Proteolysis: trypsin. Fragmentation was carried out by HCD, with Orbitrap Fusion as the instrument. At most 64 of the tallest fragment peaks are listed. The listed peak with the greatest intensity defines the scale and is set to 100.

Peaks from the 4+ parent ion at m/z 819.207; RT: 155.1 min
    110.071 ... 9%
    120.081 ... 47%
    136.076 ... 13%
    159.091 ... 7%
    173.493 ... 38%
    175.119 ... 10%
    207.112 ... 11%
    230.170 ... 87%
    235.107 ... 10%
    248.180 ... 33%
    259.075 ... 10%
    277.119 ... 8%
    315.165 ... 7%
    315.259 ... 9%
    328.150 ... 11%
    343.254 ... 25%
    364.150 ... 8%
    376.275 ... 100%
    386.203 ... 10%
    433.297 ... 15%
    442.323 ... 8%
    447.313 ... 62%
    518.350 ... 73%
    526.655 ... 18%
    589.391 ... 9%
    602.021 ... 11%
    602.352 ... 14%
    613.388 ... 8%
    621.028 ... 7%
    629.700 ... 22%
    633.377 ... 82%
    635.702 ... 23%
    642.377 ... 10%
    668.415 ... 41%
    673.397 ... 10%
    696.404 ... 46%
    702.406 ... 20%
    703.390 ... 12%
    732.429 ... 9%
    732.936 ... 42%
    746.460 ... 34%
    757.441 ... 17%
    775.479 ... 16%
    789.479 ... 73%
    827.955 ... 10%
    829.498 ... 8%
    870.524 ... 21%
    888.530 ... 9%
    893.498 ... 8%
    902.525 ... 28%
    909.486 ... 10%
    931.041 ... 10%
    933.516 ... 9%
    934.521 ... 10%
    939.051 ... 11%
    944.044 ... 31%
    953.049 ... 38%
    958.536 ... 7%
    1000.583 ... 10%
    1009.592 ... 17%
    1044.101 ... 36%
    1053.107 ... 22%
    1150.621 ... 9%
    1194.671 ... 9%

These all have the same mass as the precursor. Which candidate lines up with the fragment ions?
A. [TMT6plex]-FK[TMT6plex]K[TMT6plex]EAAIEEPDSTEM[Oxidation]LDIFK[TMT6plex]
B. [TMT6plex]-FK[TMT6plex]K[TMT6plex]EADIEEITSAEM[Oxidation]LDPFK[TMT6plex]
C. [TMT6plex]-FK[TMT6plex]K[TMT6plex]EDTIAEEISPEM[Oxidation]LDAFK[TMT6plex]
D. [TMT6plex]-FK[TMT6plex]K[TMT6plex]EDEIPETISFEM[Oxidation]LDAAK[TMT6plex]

Option: D; peptide: [TMT6plex]-FK[TMT6plex]K[TMT6plex]EDEIPETISFEM[Oxidation]LDAAK[TMT6plex]. Count the b and y ions that match: 1 for A, 1 for B, 3 for C and 18 for D.

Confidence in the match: secure
Assignments:
| m/z | ion |
|---|---|
| 120.081 | imm F |
| 207.112 | internal-SF-CO |
| 230.170 | intact tag |
| 235.107 | internal-SF |
| 277.119 | internal-FE |
| 328.150 | internal-PET |
| 364.150 | internal-SFE |
| 376.275 | y1 |
| 447.313 | y2 |
| 518.350 | y3 |
| 526.655 | b7+++ |
| 602.021 | b9+++ |
| 602.352 | b9+++ M+1 |
| 633.377 | y4 |
| 635.702 | b10+++ |
| 668.415 | b5++ |
| 673.397 | b11+++ |
| 702.406 | b12+++ |
| 732.936 | b6++ |
| 746.460 | y5 |
| 789.479 | b7++ |
| 829.498 | b8-NH3++ |
| 893.498 | y6 |
| 902.525 | b9++ |
| 944.044 | b10-H2O++ |
| 953.049 | b10++ |
| 958.536 | y7-CH4SO |
| 1000.583 | b11-H2O++ |
| 1009.592 | b11++ |
| 1044.101 | b12-H2O++ |
| 1053.107 | b12++ |